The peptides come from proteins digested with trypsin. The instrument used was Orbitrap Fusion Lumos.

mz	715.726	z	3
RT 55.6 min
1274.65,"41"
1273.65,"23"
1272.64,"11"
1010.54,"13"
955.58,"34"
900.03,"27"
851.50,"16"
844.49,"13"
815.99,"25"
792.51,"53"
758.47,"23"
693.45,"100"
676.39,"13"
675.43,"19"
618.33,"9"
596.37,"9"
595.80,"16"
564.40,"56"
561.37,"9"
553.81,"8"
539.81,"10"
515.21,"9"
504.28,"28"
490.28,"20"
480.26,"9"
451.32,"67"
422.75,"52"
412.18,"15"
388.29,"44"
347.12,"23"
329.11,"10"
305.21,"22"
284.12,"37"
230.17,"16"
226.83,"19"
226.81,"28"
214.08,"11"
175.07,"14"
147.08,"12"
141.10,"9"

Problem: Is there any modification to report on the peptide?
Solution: Yes, modified as follows: a TMTpro tag on K9 and a TMTpro tag on K14.

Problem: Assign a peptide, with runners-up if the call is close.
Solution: SSGDPADQK[+304.2071]YVELK[+304.2071]
Estimated confidence: 0.99

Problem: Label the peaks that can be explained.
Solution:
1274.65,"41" [unknown]
1273.65,"23" [unknown]
1272.64,"11" [unknown]
1010.54,"13" [unknown]
955.58,"34" [y_5]
900.03,"27" [y_10^2]
851.50,"16" [y_9^2]
844.49,"13" [internal-PADQK[+304.2071]]
815.99,"25" [y_8^2]
792.51,"53" [y_4]
758.47,"23" [y_7^2]
693.45,"100" [y_3]
676.39,"13" [internal-DQK[+304.2071]]
675.43,"19" [y_3-18]
618.33,"9" [unknown]
596.37,"9" [internal-K[+304.2071]Y]
595.80,"16" [b_9^2]
564.40,"56" [y_2]
561.37,"9" [internal-QK[+304.2071]]
553.81,"8" [unknown]
539.81,"10" [unknown]
515.21,"9" [b_6]
504.28,"28" [unknown]
490.28,"20" [unknown]
480.26,"9" [unknown]
451.32,"67" [y_1]
422.75,"52" [unknown]
412.18,"15" [internal-PADQ]
388.29,"44" [unknown]
347.12,"23" [b_4]
329.11,"10" [b_4-18]
305.21,"22" [tag ion]
284.12,"37" [internal-DPA]
230.17,"16" [unknown]
226.83,"19" [unknown]
226.81,"28" [unknown]
214.08,"11" [b_3-18]
175.07,"14" [b_2]
147.08,"12" [a_2]
141.10,"9" [unknown]

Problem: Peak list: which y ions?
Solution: y1, y2, y3, y4, y5, y7, y8, y9 and y10.

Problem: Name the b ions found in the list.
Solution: b2, b4, b6 and b9.

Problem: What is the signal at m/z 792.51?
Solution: The peak at m/z 792.51 belongs to y_4, i.e. the last 4 residues (VELK), charge 1+.

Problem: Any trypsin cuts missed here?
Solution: 1 skipped, after K9.